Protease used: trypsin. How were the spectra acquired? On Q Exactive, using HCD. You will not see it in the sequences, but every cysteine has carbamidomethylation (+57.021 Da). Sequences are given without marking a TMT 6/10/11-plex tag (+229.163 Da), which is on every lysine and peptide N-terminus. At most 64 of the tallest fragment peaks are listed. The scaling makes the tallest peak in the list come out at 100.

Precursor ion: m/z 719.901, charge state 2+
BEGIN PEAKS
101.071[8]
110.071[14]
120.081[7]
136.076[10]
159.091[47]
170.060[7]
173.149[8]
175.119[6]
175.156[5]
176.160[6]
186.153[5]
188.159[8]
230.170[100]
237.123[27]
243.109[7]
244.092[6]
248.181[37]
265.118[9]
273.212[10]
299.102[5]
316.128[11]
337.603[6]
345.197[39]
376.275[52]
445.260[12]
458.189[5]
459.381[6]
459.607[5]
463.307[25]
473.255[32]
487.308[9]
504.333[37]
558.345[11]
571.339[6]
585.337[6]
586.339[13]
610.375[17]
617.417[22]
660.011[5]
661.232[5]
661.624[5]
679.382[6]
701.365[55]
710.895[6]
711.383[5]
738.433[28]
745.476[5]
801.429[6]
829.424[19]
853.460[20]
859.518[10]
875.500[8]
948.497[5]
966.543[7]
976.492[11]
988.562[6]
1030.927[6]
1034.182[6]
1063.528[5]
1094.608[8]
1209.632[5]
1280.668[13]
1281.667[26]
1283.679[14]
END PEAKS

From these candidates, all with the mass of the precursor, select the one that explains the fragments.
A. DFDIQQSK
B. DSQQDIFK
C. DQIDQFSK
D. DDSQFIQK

Best fit: C
In terms of matched b and y ions, the counts are 6 for A, 4 for B, 14 for C and 6 for D.

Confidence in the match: firm
Marked peaks: {"376.275": "y1", "463.307": "y2", "610.375": "y3", "738.433": "y4", "853.460": "y5", "966.543": "y6", "1094.608": "y7", "345.197": "b1", "473.255": "b2", "586.339": "b3", "701.365": "b4", "829.424": "b5", "976.492": "b6", "1063.528": "b7", "445.260": "a2", "558.345": "a3", "801.429": "a5", "948.497": "a6", "710.895": "parent-H2O^2+", "711.383": "parent-NH3^2+", "101.071": "imm Q", "120.081": "imm F", "230.170": "whole tag"}